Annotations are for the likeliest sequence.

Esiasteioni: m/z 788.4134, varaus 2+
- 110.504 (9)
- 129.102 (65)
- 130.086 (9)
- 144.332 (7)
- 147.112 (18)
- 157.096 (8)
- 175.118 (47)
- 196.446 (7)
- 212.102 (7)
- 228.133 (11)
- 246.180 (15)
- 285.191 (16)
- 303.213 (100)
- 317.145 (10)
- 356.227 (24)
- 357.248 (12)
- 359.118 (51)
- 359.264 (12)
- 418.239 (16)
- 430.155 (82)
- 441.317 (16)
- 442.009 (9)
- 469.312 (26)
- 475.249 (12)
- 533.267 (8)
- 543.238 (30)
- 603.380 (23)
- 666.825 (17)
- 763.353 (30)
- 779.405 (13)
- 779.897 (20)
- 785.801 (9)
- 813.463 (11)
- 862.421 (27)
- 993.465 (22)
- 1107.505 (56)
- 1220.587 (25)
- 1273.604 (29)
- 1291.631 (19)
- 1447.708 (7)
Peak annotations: 175.118 [y1] | 303.213 [y2] | 418.239 [y3] | 533.267 [y4] | 763.353 [y6] | 862.421 [y7] | 993.465 [y8] | 1107.505 [y9] | 1220.587 [y10] | 1291.631 [y11] | 1447.708 [y13] | 285.191 [b3] | 356.227 [b4] | 469.312 [b5] | 813.463 [b8] | 1273.604 [b12] | 441.317 [a5] | 779.405 [prec-H2O++] | 779.897 [prec-NH3++] | 129.102 [internal GV-CO] | 157.096 [internal GV] | 228.133 [internal IN]
Call: KGVAINMVTEDDKR (confidence 99%)
PTMs: none
Formula: C65H114N20O23S
Theoretical neutral mass: 1574.8086 Da
Intensity explained: 64%
Protein match: RNA helicase (LOC115589498, A0A671XIM0)
Species: Sparus aurata

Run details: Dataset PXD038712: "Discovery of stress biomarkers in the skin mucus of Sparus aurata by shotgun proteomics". Organism(s): Sparus aurata. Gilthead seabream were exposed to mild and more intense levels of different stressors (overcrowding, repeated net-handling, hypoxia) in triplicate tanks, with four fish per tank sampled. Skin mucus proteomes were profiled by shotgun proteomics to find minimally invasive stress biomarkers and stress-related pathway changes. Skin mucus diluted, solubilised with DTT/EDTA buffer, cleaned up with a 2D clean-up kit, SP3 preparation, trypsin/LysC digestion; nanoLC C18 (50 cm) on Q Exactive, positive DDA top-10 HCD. The sample: material: skin mucus; treatment: hypoxia. The protease used was trypsin. Spectrometer: Q Exactive.